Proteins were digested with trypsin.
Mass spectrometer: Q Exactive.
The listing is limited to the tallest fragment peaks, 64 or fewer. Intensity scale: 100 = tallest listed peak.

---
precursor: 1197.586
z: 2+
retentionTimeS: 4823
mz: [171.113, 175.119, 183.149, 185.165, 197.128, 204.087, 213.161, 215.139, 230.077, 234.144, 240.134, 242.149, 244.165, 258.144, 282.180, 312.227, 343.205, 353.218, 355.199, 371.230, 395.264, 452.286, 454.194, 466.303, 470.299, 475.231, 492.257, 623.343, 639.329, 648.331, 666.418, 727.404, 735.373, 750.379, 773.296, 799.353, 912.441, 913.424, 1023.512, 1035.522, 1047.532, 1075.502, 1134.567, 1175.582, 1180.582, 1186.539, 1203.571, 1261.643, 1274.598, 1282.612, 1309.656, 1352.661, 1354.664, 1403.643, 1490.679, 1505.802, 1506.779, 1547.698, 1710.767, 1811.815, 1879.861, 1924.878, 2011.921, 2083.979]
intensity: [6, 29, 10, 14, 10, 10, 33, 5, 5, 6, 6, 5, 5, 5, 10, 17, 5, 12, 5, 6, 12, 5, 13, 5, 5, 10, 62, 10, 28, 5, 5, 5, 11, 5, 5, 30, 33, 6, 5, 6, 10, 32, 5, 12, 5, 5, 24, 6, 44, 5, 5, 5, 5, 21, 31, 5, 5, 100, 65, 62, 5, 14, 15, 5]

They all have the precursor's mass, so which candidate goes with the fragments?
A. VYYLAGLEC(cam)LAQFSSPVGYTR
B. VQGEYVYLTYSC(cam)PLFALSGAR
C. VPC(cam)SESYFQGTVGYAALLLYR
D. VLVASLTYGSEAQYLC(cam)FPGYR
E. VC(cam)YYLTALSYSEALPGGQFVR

The answer is D, VLVASLTYGSEAQYLC(cam)FPGYR. Matched b and y fragment ions: 1 for A, 1 for B, 2 for C, 18 for D and 1 for E.

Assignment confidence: fairly high
Peak labels: y1 +R at 175.119, y4 +PGY at 492.257, y5 +F at 639.329, y6 +C(cam) at 799.353, y7 +L at 912.441, y8 +Y at 1075.502, y9 +Q at 1203.571, y10 +A at 1274.598, y11 +E at 1403.643, y12 +S at 1490.679, y13 +G at 1547.698, y14 +Y at 1710.767, y15 +T at 1811.815, y16 +L at 1924.878, y17 +S at 2011.921, b2 +VL at 213.161, b3 +V at 312.227, b5 +AS at 470.299, y4-NH3 at 475.231, y9-NH3 at 1186.539, b5-H2O at 452.286, b7-H2O at 666.418, a2 at 185.165, internal VA at 171.113, internal LT-H2O at 197.128, internal LT at 215.139, internal VAS-H2O at 240.134, internal VAS at 258.144, internal LVAS at 371.230